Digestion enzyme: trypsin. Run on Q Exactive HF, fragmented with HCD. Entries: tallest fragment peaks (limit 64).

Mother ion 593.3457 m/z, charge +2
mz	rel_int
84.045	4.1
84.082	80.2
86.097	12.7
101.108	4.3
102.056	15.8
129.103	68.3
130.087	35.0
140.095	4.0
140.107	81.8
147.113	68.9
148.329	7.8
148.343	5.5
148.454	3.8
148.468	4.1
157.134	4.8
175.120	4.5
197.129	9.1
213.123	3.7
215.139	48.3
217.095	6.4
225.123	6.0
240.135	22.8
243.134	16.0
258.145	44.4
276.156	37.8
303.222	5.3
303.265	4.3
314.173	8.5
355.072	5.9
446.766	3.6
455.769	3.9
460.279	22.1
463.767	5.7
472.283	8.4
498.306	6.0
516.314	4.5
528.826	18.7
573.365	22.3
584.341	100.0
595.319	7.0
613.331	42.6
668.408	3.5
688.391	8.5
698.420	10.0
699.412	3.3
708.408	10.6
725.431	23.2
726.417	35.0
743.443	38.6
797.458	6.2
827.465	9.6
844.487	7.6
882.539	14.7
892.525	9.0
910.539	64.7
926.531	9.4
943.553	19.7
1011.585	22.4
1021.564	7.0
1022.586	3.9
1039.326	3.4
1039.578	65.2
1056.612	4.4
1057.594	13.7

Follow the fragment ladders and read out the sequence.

The precursor appears at m/z 593.3457 with charge 2+; its neutral mass is 1184.677 Da.

y ladder, read from the C-terminal end, beginning with water plus a proton (19.018):
y1 147.113: +128.095 = K
y2 276.156: +129.043 = E
y? 460.279: +184.123 = perhaps A + L/I (order unknown)
y? 573.365: +113.086 = L/I
y? 688.391: +115.026 = D
y? 844.487: +156.096 = R
y? 943.553: +99.066 = V
From the last y ion to the intact peptide (MH+): 242.13 = perhaps E + L/I, or K + N (order unknown)

Here is the b series, read from the N-terminus and starting from a proton (1.007):
b2 243.134: +242.127 = perhaps E + L/I, or K + N (order unknown)
b4 498.306: +255.172 = perhaps R + V (order unknown)
b5 613.331: +115.025 = D
b6 726.417: +113.086 = L/I
b? 910.539: +184.122 = perhaps A + L/I (order unknown)
b? 1039.578: +129.039 = E
From the last b ion to the whole peptide (MH+, less water): 128.10 = K

Putting the steps together: [gap 242.127]VRDL[gap 184.122]EK. This is not a full sequence. Each L may be isoleucine.

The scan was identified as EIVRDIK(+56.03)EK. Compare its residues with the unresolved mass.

242.127 = EI (calculated 242.127)
184.122 = K(+56.03) (calculated 184.121)
Its calculated mass is 1184.676 Da, and the precursor gives 1184.677.

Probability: 90%
Interpreted peaks: 84.05 imm E-H2O; 84.08 imm K-NH3; 86.10 imm L/I; 101.11 imm K; 102.06 a1; 129.10 y1-H2O; 130.09 y1-NH3; 147.11 y1; 215.14 a2; 225.12 b2-H2O; 243.13 b2; 258.15 y2-H2O; 276.16 y2; 314.17 int K(+56.03)E; 446.77 b7-H2O²⁺; 455.77 b7²⁺; 460.28 y3; 463.77 y7-NH3²⁺; 472.28 y7²⁺; 498.31 b4; 528.83 y8²⁺; 573.37 y4; 584.34 precursor-H2O²⁺; 595.32 b5-H2O; 613.33 b5; 688.39 y5; 698.42 a6; 708.41 b6-H2O; 726.42 b6; 827.47 y6-NH3; 844.49 y6; 882.54 a7; 892.53 b7-H2O; 910.54 b7; 926.53 y7-NH3; 943.55 y7; 1011.59 a8; 1021.56 b8-H2O; 1039.58 b8